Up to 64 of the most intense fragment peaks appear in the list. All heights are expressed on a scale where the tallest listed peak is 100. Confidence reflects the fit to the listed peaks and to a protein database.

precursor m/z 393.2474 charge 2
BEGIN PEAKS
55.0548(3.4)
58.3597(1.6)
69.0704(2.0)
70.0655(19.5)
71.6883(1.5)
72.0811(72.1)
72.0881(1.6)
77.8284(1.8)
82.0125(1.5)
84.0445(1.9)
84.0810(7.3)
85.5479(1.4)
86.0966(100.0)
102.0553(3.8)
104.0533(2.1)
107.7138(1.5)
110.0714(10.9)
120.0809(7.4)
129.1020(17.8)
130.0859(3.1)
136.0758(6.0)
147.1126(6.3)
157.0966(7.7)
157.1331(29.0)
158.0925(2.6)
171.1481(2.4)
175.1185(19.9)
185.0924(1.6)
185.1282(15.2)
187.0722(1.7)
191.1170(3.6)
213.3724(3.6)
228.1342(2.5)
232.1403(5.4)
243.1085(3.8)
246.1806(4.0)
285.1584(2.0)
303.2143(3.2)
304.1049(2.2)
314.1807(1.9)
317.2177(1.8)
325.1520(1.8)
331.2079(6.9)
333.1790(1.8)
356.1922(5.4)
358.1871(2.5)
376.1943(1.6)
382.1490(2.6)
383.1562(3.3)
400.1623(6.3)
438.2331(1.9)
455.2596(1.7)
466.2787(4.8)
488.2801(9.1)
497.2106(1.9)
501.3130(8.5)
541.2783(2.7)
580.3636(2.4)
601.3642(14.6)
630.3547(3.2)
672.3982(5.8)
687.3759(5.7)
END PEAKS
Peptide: LALGNAVK
ID confidence: 0.99
Neutral mass: 784.480 Da
Residues the ladder does not order: G4-N5
Fragment assignments: 72.0811 [imm V]; 84.0810 [imm K-NH3]; 86.0966 [imm L/I]; 129.1020 [y1-H2O]; 130.0859 [y1-NH3]; 147.1126 [y1]; 157.1331 [a2]; 185.1282 [b2]; 243.1085 [GNA internal]; 246.1806 [y2]; 317.2177 [y3]; 356.1922 [ALGN internal]; 488.2801 [y5]; 601.3642 [y6]; 672.3982 [y7]

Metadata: Species sampled: Maribacter sp. MAR_2009_72. Recorded for this sample: strain: MAR_2009_72 (DSM 29384); material: cells; medium: HaHa_100V with 0.3 g/L casamino acids; treatment: galactose; dose: 2 g/L; time: harvest at OD600 0.25. Proteins were proteolysed with trypsin. Spectra were recorded on Q Exactive HF using HCD fragmentation.